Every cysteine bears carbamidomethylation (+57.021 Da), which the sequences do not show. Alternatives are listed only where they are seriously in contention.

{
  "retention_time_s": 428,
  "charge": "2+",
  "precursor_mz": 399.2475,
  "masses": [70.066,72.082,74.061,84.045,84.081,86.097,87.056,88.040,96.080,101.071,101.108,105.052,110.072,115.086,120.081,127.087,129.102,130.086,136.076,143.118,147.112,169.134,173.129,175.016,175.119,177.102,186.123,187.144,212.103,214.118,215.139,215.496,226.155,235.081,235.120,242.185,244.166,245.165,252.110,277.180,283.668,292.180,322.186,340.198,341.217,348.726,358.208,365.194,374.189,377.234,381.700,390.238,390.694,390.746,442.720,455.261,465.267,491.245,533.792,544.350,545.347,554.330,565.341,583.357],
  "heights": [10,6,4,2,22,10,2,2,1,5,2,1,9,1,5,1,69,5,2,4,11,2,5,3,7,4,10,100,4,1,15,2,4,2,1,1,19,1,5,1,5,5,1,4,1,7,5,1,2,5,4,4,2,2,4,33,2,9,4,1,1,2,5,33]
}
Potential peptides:
1. TIKPNPK (confidence 0.99)
Calculated monoisotopic mass: 796.4807 Da | Intensity explained: 74% | Bond coverage: 6 of 6 | Species: Nasonia vitripennis | Precursor neutral mass: 796.480 Da | Order not shown by the fragments: none
Peak identities: {"imm P": 70.066, "a1": 74.061, "imm K-NH3": 84.081, "imm L/I": 86.097, "imm N": 87.056, "imm K": 101.108, "y1-H2O": 129.102, "y1-NH3": 130.086, "y1": 147.112, "a2": 187.144, "internal PN": 212.103, "b2": 215.139, "y2-H2O": 226.155, "internal IK": 242.185, "y2": 244.166, "y5-NH3 2+": 283.668, "y5 2+": 292.180, "y3-H2O": 340.198, "y6 2+": 348.726, "y3": 358.208, "precursor-H2O 2+": 390.238, "y4": 455.261, "b5": 554.330, "y5": 583.357}

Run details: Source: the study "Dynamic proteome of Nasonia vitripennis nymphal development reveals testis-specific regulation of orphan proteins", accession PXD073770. Material from Nasonia vitripennis was analysed. For digestion, trypsin was used. Which instrument? Q Exactive HF.